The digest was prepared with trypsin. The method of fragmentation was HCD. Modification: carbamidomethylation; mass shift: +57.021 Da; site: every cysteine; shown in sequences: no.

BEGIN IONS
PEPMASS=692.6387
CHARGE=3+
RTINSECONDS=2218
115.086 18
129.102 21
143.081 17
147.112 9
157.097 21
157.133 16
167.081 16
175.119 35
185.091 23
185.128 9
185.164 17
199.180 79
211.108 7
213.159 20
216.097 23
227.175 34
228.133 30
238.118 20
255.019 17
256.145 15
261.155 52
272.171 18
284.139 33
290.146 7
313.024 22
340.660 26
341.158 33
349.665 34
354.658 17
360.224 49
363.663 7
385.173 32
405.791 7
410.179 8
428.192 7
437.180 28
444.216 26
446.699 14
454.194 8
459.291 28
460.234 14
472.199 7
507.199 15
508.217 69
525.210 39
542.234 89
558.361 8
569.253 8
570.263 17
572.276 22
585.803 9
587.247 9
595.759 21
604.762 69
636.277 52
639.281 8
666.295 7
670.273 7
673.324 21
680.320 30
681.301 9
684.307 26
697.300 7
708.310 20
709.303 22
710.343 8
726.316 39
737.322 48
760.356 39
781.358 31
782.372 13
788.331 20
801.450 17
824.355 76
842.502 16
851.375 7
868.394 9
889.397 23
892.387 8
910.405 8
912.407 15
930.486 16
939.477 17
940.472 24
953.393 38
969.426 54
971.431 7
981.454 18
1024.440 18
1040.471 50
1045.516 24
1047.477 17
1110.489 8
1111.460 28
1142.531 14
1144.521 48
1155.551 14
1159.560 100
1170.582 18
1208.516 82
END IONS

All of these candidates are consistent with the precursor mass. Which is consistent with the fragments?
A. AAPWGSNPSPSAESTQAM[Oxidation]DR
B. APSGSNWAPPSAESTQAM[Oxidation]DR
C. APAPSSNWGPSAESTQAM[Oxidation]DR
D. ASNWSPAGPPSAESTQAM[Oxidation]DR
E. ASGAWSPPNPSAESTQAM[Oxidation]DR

Selected: A, AAPWGSNPSPSAESTQAM[Oxidation]DR. Matched b and y fragment ions: 17 for A, 13 for B, 14 for C, 13 for D and 14 for E.

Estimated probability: 99%
Marked peaks: [(175.119, "y1"), (290.146, "y2"), (437.180, "y3"), (508.217, "y4"), (636.277, "y5"), (737.322, "y6"), (824.355, "y7"), (953.393, "y8"), (1024.440, "y9"), (1111.460, "y10"), (1208.516, "y11"), (604.762, "y11++"), (143.081, "b2"), (570.263, "b6"), (684.307, "b7"), (781.358, "b8"), (868.394, "b9"), (444.216, "y4-CH4SO"), (572.276, "y5-CH4SO"), (673.324, "y6-CH4SO"), (760.356, "y7-CH4SO"), (889.397, "y8-CH4SO"), (1144.521, "y11-CH4SO"), (595.759, "y11-H2O++"), (788.331, "y15-H2O++"), (666.295, "b7-H2O"), (851.375, "b9-NH3"), (115.086, "a2"), (341.158, "internal PWG"), (385.173, "internal PSAE"), (428.192, "internal PWGS"), (472.199, "internal PSAES"), (542.234, "internal PWGSN"), (569.253, "internal PSPSAE")]